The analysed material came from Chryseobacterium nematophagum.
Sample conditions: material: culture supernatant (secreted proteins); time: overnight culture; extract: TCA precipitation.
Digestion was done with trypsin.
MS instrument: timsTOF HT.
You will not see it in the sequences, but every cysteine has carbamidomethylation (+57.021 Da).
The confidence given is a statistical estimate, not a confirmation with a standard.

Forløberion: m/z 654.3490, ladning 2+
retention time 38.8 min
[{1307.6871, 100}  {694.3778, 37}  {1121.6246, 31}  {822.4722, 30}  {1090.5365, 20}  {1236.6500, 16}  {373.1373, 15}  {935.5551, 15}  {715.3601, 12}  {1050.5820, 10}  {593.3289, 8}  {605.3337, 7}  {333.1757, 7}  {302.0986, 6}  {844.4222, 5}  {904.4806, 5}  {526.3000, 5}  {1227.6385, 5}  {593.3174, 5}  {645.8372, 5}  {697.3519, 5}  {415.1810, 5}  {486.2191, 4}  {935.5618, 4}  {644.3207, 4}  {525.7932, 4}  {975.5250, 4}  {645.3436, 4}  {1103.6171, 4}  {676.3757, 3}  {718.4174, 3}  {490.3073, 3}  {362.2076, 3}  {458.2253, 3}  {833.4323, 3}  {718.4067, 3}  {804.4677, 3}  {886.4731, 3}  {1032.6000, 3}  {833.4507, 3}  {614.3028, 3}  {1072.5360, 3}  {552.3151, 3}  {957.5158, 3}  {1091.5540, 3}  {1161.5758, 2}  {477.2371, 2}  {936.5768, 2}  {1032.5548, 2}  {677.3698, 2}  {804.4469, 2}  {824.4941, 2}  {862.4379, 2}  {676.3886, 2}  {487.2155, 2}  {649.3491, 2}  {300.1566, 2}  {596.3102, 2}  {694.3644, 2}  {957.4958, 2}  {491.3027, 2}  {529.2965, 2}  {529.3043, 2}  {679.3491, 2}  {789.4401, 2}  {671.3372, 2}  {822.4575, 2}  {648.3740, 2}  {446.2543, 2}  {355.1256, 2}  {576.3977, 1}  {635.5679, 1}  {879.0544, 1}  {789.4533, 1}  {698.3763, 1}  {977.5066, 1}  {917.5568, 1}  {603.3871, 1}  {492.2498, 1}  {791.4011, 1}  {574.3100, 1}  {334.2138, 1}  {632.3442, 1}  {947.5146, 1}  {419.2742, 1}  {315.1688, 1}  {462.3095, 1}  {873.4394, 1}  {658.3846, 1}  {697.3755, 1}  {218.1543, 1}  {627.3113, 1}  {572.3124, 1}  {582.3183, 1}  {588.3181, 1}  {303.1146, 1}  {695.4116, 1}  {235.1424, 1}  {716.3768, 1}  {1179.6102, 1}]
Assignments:
* 218.1543 = y2 +AK
* 333.1757 = y3 +D
* 446.2543 = y4 +L
* 593.3289 = y5 +F
* 694.3778 = y6 +T
* 822.4722 = y7 +K
* 935.5551 = y8 +L
* 1050.5820 = y9 +D
* 525.7932 = y9++
* 1121.6246 = y10 +A
* 1236.6500 = y11 +D
* 373.1373 = b4
* 486.2191 = b5 +L
* 614.3028 = b6 +K
* 715.3601 = b7 +T
* 862.4379 = b8 +F
* 975.5250 = b9 +L
* 1090.5365 = b10 +D
* 1161.5758 = b11 +A
* 315.1688 = y3-H2O
* 676.3757 = y6-H2O
* 804.4677 = y7-H2O
* 917.5568 = y8-H2O
* 1032.5548 = y9-H2O
* 1103.6171 = y10-H2O
* 552.3151 = y10-H2O++
* 355.1256 = b4-H2O
* 596.3102 = b6-H2O
* 697.3519 = b7-H2O
* 844.4222 = b8-H2O
* 957.4958 = b9-H2O
* 1072.5360 = b10-H2O
* 458.2253 = a5
* 947.5146 = a9
* 645.3436 = p-H2O++
* 645.8372 = p-NH3++
* 1307.6871 = p
* 300.1566 = int. ADL
* 302.0986 = int. DAD
* 362.2076 = int. TFL
* 415.1810 = int. DADL
* 477.2371 = int. TFLD
* 526.3000 = y9++ iso1
First choice: ADADLKTFLDAK [0.99]
Modified residues: none | Chemical formula: C58H94N14O20 | Calculated mass: 1306.6769 Da | Share of listed intensity explained: 77% | Backbone bonds with an ion: 11 of 11 | Source protein: OmpH family outer membrane protein (D1631_04805, A0A3M7LE65) | Organism: Chryseobacterium nematophagum | Order taken from the database: none